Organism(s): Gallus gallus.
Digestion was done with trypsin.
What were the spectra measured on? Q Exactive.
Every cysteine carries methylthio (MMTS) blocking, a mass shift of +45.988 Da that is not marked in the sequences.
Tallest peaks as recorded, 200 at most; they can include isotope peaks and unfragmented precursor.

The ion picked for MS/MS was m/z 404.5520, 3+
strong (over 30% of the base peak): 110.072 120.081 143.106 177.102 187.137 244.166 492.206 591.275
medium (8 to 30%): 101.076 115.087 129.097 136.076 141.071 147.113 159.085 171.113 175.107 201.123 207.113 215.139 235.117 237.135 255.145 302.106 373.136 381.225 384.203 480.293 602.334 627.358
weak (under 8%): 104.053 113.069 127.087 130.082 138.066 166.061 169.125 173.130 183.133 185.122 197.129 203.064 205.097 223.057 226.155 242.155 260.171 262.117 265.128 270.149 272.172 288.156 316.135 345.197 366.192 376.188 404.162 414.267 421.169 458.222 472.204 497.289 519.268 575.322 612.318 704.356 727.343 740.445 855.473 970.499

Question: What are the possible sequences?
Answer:
  VAADDIFVHPK (prob. 99%)

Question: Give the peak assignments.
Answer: [(120.081, "imm. F"), (244.166, "y2"), (110.072, "imm. H"), (384.203, "internal FVH"), (627.358, "y5"), (171.113, "b2"), (381.225, "y3"), (147.113, "y1"), (373.136, "internal AADD"), (480.293, "y4"), (226.155, "y2-H2O"), (970.499, "y8"), (855.473, "y7"), (740.445, "y6"), (472.204, "b5"), (376.188, "internal DIF"), (497.289, "internal IFVH")]

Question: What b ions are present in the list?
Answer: b2 and b5.

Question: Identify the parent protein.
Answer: Chymotrypsin like elastase 3B (CELA3B, A0A8V0YWP8), residues 150 to 160.

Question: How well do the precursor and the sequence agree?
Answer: The computed m/z is 404.5522; the error is therefore -0.4 ppm.

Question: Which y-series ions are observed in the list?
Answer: y1, y2, y3, y4, y5, y6, y7 and y8.